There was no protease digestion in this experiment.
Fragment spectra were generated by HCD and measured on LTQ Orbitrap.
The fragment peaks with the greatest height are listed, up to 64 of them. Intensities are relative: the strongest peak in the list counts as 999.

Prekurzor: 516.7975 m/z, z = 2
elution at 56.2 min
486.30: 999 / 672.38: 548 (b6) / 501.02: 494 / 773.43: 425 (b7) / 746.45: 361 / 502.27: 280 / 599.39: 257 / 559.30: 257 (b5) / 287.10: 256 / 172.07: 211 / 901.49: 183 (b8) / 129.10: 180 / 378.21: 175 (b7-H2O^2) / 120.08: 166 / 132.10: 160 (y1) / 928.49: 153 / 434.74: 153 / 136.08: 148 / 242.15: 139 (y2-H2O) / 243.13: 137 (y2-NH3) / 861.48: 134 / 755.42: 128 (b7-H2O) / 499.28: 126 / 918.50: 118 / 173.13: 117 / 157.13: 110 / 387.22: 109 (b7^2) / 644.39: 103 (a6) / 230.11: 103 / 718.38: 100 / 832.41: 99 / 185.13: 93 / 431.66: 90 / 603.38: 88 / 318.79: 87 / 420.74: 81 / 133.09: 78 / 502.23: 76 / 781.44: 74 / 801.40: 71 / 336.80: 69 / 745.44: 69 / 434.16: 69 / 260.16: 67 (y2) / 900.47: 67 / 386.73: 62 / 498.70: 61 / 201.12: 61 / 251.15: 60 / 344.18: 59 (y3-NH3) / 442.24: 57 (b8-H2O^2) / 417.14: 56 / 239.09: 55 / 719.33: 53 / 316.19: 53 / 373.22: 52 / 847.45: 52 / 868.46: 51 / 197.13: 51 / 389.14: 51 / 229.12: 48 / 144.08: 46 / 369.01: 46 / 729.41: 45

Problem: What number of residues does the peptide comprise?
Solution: Residues: 9.

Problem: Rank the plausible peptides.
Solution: RLMSALTQL
Posterior probability: 99%